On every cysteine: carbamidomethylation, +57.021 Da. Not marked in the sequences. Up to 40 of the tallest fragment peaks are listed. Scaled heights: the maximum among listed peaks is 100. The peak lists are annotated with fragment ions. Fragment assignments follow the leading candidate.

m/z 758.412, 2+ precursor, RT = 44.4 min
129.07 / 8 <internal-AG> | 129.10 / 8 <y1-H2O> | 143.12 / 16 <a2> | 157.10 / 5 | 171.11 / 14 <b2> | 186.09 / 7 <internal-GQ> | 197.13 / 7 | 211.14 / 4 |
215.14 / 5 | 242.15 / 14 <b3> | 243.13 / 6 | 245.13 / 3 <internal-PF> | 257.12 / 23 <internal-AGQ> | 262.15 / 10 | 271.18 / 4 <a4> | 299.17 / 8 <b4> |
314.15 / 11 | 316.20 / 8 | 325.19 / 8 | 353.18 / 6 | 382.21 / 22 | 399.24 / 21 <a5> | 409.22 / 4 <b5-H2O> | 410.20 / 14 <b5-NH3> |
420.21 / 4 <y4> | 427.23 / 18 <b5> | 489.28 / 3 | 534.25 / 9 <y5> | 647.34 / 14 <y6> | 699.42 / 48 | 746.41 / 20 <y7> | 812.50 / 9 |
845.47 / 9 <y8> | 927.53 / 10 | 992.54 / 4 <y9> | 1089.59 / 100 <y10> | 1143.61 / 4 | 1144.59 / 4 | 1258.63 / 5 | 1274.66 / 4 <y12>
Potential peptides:
1. GIAGQPFVVLNSGEK [0.99]
Matched intensity: 65%
Backbone bonds with an ion: 10 of 14
Species: Homo sapiens
Measured neutral mass: 1514.809 Da
Residues whose order the peaks leave open: G1-I2, S12-K15

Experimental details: The sample originates from Homo sapiens. Peptide fragmentation: HCD.